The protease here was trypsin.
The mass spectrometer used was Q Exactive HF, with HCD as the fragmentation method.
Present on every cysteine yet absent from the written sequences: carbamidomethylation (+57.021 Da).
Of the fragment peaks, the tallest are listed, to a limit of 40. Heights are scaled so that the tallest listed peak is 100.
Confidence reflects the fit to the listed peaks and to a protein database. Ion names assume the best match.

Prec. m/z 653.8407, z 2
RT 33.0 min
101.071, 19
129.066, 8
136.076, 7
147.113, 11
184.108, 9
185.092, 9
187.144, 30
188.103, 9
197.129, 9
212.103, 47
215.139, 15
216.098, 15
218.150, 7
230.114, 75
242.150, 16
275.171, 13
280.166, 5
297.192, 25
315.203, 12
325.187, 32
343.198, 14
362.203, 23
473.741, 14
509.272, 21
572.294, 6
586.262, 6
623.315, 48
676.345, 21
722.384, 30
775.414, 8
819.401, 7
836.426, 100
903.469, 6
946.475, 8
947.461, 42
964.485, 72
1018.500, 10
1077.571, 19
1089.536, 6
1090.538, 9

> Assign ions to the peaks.
a2 at 101.071; b2 at 129.066; y1 at 147.113; TL-CO internal at 187.144; TL-H2O internal at 197.129; b3-H2O at 212.103; TL internal at 215.139; y2 at 218.150; b3 at 230.114; LQ internal at 242.150; y3 at 275.171; a4 at 315.203; b4-H2O at 325.187; b4 at 343.198; y4 at 362.203; y9-H2O^2 at 473.741; y5 at 509.272; y6 at 623.315; y7 at 722.384; y8-NH3 at 819.401; y8 at 836.426; y9-H2O at 946.475; y9-NH3 at 947.461; y9 at 964.485; y10 at 1077.571; b11 at 1089.536

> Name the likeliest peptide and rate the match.
GATLQNVNFSGAK - 99%
Apparently also in the isolation window: NTADQVAVEAMR (2+), giving b2 at 216.098; y6 at 676.345; y7 at 775.414; y8 at 903.469; y9 at 1018.500